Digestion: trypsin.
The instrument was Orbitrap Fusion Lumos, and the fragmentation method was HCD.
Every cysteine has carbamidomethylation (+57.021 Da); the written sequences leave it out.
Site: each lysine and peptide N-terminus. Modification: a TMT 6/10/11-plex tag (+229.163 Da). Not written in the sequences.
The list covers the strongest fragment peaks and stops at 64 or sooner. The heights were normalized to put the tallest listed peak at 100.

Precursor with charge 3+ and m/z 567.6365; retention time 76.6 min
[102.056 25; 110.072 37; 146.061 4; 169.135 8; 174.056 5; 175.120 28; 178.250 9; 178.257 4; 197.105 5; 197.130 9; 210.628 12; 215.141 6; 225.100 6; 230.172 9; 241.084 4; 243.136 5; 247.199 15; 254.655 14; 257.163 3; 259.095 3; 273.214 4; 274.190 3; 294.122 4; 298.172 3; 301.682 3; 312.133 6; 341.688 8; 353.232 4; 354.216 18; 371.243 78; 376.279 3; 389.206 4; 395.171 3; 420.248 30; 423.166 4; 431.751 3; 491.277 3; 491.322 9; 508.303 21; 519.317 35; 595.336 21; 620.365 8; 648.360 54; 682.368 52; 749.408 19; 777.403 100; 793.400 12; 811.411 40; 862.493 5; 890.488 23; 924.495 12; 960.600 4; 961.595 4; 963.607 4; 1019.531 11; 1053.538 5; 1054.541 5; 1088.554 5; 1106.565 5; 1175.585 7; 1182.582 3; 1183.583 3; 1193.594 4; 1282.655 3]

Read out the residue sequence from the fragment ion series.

The precursor's neutral mass is 1699.888 Da, given m/z 567.6365 and charge 3+.

y series, reading in from the C-terminus, initial value water plus a proton (19.018):
y1 175.120: +156.102 = R
y2 274.190: +99.070 = V
y3 371.243: +97.053 = P
y4 508.303: +137.060 = H
y5 595.336: +87.033 = S
y6 682.368: +87.032 = S
y7 811.411: +129.043 = E
y8 924.495: +113.084 = L/I
y9 1053.538: +129.043 = E
y10 1182.582: +129.044 = E
What is left from the last y ion to MH+: 518.31 = unidentified residues

b-ion ladder, read starting at the N-terminus, from a single proton (1.007):
b1 420.248: +419.241 = W(+3.99) with the terminal +229.16
b2 519.317: +99.069 = V
b3 648.360: +129.043 = E
b4 777.403: +129.043 = E
b5 890.488: +113.085 = L/I
b6 1019.531: +129.043 = E
b7 1106.565: +87.034 = S
b8 1193.594: +87.029 = S

Result: W(+3.99)VEELESSHPVR, 1699.873 Da (calculated). These steps cannot tell L from I.

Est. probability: 0.90
Labelled peaks:
m/z 102.056: imm E
m/z 110.072: imm H
m/z 169.135: int. PV-CO
m/z 175.120: y1
m/z 197.105: int. SH-CO
m/z 197.130: int. PV
m/z 215.141: int. EL-CO
m/z 225.100: int. SH
m/z 230.172: whole tag
m/z 241.084: int. EE-H2O
m/z 243.136: int. EL
m/z 254.655: y4++
m/z 257.163: y2-NH3
m/z 259.095: int. EE
m/z 274.190: y2
m/z 294.122: int. SSH-H2O
m/z 298.172: y5++
m/z 312.133: int. SSH
m/z 341.688: y6++
m/z 353.232: y3-H2O
m/z 354.216: y3-NH3
m/z 371.243: y3
m/z 420.248: b1
m/z 491.277: y4-NH3
m/z 491.322: a2
m/z 508.303: y4
m/z 519.317: b2
m/z 595.336: y5
m/z 620.365: a3
m/z 648.360: b3
m/z 682.368: y6
m/z 749.408: a4
m/z 777.403: b4
m/z 793.400: y7-H2O
m/z 811.411: y7
m/z 862.493: a5
m/z 890.488: b5
m/z 924.495: y8
m/z 1019.531: b6
m/z 1053.538: y9
m/z 1054.541: y9 M+1
m/z 1088.554: b7-H2O
m/z 1106.565: b7
m/z 1175.585: b8-H2O
m/z 1182.582: y10
m/z 1183.583: y10 M+1
m/z 1193.594: b8